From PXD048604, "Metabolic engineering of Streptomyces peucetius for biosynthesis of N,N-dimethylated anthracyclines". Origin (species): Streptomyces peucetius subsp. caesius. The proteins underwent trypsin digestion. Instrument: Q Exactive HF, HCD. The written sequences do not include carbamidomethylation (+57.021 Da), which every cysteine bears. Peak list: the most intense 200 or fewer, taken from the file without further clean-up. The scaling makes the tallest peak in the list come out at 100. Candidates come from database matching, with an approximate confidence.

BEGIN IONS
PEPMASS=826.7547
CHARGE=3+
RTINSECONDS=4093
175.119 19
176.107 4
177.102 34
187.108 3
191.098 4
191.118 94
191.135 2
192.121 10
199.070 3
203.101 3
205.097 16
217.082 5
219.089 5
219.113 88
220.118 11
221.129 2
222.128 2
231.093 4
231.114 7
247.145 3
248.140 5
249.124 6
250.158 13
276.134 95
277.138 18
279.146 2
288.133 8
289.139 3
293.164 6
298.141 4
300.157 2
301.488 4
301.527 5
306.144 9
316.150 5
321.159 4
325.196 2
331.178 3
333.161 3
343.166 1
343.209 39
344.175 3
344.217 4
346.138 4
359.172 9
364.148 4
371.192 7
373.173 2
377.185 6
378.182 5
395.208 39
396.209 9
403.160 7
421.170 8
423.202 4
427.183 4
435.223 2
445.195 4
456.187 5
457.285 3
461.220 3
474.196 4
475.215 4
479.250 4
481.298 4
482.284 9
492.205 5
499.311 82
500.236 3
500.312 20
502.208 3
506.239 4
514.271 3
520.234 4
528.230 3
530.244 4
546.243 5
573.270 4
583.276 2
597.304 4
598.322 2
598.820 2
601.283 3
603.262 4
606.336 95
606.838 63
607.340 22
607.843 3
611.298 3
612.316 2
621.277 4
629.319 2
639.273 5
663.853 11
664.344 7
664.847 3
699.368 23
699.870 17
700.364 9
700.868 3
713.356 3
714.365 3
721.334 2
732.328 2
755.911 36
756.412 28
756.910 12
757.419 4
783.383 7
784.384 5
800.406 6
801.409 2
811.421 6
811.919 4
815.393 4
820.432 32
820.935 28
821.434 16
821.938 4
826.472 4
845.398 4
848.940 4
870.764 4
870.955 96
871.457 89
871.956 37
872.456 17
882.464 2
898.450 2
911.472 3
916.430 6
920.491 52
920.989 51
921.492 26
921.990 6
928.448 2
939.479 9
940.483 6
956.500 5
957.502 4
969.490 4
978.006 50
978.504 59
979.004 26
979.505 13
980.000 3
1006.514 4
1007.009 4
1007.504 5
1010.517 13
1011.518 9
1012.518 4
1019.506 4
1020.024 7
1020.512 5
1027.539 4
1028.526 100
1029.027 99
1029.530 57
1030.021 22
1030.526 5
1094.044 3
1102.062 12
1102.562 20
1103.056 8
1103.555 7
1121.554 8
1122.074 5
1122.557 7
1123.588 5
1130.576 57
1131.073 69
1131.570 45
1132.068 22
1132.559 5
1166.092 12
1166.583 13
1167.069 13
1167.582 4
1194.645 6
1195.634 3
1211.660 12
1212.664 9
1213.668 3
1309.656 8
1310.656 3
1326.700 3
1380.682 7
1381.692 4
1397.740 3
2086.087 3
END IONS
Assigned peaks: y1 +R (175.119) | y3 +PA (343.209) | y4 +R (499.311) | y4^2+ (250.158) | y8 (956.500) | y9 +A (1027.539) | y9^2+ (514.271) | y11 +AI (1211.660) | y11^2+ (606.336) | y12 +D (1326.700) | y12^2+ (663.853) | y13 +A (1397.740) | y13^2+ (699.368) | y14^2+ +L (755.911) | y15^2+ +E (820.432) | y16^2+ +T (870.955) | y17^2+ +V (920.491) | y18^2+ +D (978.006) | y19^2+ +T (1028.526) | y20^2+ +F (1102.062) | y21^2+ +G (1130.576) | y22^2+ +A (1166.092) | b2 +FA (219.113) | b3 +G (276.134) | b4 +F (423.202) | b6 +TD (639.273) | y3-H2O (325.196) | y4-H2O (481.298) | y4-NH3 (482.284) | y6-NH3 (783.383) | y7-NH3 (882.464) | y8-NH3 (939.479) | y9-NH3 (1010.517) | y11-NH3 (1194.645) | y12-NH3 (1309.656) | y15-H2O^2+ (811.421) | y18-NH3^2+ (969.490) | b5-H2O (506.239) | a2 (191.118) | a3 (248.140) | a4 (395.208) | GF-CO internal (177.102) | TD-H2O internal (199.070) | GF internal (205.097) | TD internal (217.082) | FT-CO internal (221.129) | FT-H2O internal (231.114) | FT internal (249.124) | GFT-H2O internal (288.133) | TDV-H2O internal (298.141) | LAD internal (300.157) | GFT internal (306.144) | TDV internal (316.150) | FTD-H2O internal (346.138) | FTD internal (364.148) | LADA internal (371.192) | AGFT internal (377.185) | GFTD internal (421.170) | DVTE internal (445.195) | a2 13C (192.121) | b2 13C (220.118) | b3 13C (277.138) | GFT-H2O internal 13C (289.139) | a4 13C (396.209) | y4 13C (500.312) | y11^2+ 13C (606.838) | y11^2+ 13C2 (607.340) | y11^2+ 13C3 (607.843) | y13^2+ 13C (699.870) | y14^2+ 13C (756.412) | y14^2+ 13C2 (756.910) | y14^2+ 13C3 (757.419) | y6-NH3 13C (784.384) | y15-H2O^2+ 13C (811.919) | y15^2+ 13C (820.935) | y15^2+ 13C2 (821.434) | y15^2+ 13C3 (821.938) | y16^2+ 13C (871.457) | y16^2+ 13C2 (871.956) | y16^2+ 13C3 (872.456) | y17^2+ 13C (920.989) | y17^2+ 13C2 (921.492) | y17^2+ 13C3 (921.990) | y8-NH3 13C (940.483) | y8 13C (957.502) | y18^2+ 13C (978.504) | y18^2+ 13C2 (979.004) | y18^2+ 13C3 (979.505) | y9-NH3 13C (1011.518) | y9-NH3 13C2 (1012.518) | y19^2+ 13C (1029.027) | y19^2+ 13C2 (1029.530) | y20^2+ 13C (1102.562) | y20^2+ 13C2 (1103.056) | y20^2+ 13C3 (1103.555) | y21^2+ 13C (1131.073) | y21^2+ 13C2 (1131.570) | y21^2+ 13C3 (1132.068) | y11 13C (1212.664) | y11 13C2 (1213.668) | y12-NH3 13C (1310.656)
Ranking:
1. FAGFTDVTELADAIAGVWDRPAR 0.99
Modifications: none
Chemical formula: C112H168N30O34
Theoretical neutral mass: 2477.2339 Da
Precursor mass error: +3.4 ppm
Matched intensity: 85%
Cleavages seen: 17 of 22